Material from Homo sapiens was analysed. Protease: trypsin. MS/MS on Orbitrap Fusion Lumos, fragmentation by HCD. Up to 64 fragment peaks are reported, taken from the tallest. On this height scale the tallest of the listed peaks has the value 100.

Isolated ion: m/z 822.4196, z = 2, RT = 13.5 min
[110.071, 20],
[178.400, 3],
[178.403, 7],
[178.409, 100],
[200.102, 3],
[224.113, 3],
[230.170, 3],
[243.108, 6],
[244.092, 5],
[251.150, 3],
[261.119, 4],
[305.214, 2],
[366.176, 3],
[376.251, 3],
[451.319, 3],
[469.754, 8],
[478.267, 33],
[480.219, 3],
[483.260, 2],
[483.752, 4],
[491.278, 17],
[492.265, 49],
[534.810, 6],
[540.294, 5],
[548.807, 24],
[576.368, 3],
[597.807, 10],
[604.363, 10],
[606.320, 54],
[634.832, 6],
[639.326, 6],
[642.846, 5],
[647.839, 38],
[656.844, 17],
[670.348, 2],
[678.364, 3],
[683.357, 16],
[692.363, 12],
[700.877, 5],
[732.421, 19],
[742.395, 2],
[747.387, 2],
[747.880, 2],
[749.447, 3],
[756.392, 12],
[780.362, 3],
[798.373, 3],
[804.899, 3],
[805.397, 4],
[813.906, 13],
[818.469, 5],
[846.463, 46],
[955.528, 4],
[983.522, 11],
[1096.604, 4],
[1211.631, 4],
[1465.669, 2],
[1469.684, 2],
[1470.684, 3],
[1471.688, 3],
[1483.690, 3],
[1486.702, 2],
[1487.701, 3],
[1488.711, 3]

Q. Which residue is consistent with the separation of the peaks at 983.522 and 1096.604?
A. The gap amounts to 113.082; the matching residue is leucine or isoleucine (L/I) at residue mass 113.084.

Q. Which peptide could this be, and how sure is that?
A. (+304.21)-ADLQNHLDTAQN
Chance of being right: 99%

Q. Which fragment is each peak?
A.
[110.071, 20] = imm H,
[178.400, 3] = unknown,
[178.403, 7] = unknown,
[178.409, 100] = unknown,
[200.102, 3] = internal AQ,
[224.113, 3] = unknown,
[230.170, 3] = unknown,
[243.108, 6] = y2-18,
[244.092, 5] = y2-17,
[251.150, 3] = internal HL,
[261.119, 4] = y2,
[305.214, 2] = tag ion,
[366.176, 3] = internal HLD,
[376.251, 3] = b1,
[451.319, 3] = unknown,
[469.754, 8] = unknown,
[478.267, 33] = unknown,
[480.219, 3] = internal NHLD,
[483.260, 2] = b6-18^2,
[483.752, 4] = b6-17^2,
[491.278, 17] = b2,
[492.265, 49] = b6^2,
[534.810, 6] = unknown,
[540.294, 5] = b7-17^2,
[548.807, 24] = b7^2,
[576.368, 3] = a3,
[597.807, 10] = b8-17^2,
[604.363, 10] = b3,
[606.320, 54] = b8^2,
[634.832, 6] = unknown,
[639.326, 6] = unknown,
[642.846, 5] = unknown,
[647.839, 38] = b9-18^2,
[656.844, 17] = b9^2,
[670.348, 2] = unknown,
[678.364, 3] = unknown,
[683.357, 16] = b10-18^2,
[692.363, 12] = b10^2,
[700.877, 5] = unknown,
[732.421, 19] = b4,
[742.395, 2] = unknown,
[747.387, 2] = b11-18^2,
[747.880, 2] = b11-17^2,
[749.447, 3] = unknown,
[756.392, 12] = b11^2,
[780.362, 3] = y7-18,
[798.373, 3] = y7,
[804.899, 3] = unknown,
[805.397, 4] = unknown,
[813.906, 13] = p-17^2,
[818.469, 5] = a5,
[846.463, 46] = b5,
[955.528, 4] = a6,
[983.522, 11] = b6,
[1096.604, 4] = b7,
[1211.631, 4] = b8,
[1465.669, 2] = unknown,
[1469.684, 2] = unknown,
[1470.684, 3] = unknown,
[1471.688, 3] = unknown,
[1483.690, 3] = unknown,
[1486.702, 2] = unknown,
[1487.701, 3] = unknown,
[1488.711, 3] = unknown

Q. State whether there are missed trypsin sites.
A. The peptide contains none.